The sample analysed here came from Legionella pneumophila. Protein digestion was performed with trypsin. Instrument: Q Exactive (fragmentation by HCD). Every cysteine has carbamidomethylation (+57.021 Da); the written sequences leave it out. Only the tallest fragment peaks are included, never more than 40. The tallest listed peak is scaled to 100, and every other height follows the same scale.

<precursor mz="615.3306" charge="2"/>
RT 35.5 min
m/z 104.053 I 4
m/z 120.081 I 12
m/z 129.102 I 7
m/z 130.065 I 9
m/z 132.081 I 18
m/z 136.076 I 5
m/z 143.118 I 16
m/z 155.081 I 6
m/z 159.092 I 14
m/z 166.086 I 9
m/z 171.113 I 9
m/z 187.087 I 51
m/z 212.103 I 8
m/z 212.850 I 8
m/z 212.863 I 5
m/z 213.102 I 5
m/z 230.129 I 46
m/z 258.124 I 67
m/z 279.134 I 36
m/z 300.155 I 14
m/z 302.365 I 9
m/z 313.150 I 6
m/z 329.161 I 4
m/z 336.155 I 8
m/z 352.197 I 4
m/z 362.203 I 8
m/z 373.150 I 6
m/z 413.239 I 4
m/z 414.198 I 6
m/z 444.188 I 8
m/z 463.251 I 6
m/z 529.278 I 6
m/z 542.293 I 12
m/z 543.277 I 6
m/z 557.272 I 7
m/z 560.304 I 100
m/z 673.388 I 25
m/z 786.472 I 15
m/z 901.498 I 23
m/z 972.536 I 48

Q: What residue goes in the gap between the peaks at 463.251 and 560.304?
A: gap=97.053; residue=proline (P); residue mass=97.053

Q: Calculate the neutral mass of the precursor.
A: M = (m/z − 1.00728) × 2 = 1228.647 Da.

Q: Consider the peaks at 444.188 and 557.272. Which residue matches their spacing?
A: A gap of 113.084 fits leucine or isoleucine (L/I), residue mass 113.084.

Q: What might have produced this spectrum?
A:
- AWADLLPTNTK	0.95

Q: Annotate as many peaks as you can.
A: 362.203 y3 +NTK, 463.251 y4 +T, 560.304 y5 +P, 673.388 y6 +L, 786.472 y7 +L, 901.498 y8 +D, 972.536 y9 +A, 258.124 b2 +AW, 329.161 b3 +A, 444.188 b4 +D, 557.272 b5 +L, 129.102 y1-18, 542.293 y5-18, 543.277 y5-17, 230.129 a2, 529.278 a5, 300.155 internal-ADL, 313.150 internal-PTN, 373.150 internal-WAD, 413.239 internal-ADLL, 414.198 internal-PTNT, 159.092 immonium W

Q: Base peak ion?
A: The peak at m/z 560.304 is y5: the last 5 residues (PTNTK), charge 1+.